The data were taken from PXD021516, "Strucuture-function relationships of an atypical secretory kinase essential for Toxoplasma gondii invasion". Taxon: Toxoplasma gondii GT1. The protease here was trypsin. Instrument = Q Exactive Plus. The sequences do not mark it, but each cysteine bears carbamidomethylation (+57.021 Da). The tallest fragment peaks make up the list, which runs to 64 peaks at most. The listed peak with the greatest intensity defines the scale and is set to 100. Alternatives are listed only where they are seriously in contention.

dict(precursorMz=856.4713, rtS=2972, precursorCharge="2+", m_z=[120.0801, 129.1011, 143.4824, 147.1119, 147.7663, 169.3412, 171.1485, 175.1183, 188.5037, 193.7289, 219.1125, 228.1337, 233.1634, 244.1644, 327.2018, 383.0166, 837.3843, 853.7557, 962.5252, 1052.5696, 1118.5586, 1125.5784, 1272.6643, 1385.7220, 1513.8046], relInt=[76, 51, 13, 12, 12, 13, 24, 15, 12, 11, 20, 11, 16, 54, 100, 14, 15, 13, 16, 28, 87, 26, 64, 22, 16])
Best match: VVQLFYDNIFTKPK (confidence 99%)
PTMs: none; Calculated monoisotopic mass: 1710.9345 Da; Precursor error: -3.8 ppm; Cleavages seen: 7 of 13; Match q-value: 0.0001
Fragment annotation:
mz,ion
120.0801,imm(F)
129.1011,y1-H2O
147.1119,y1
171.1485,a2
228.1337,internal-VQ
244.1644,y2
327.2018,b3
962.5252,y8
1125.5784,y9
1272.6643,y10
1385.7220,y11
1513.8046,y12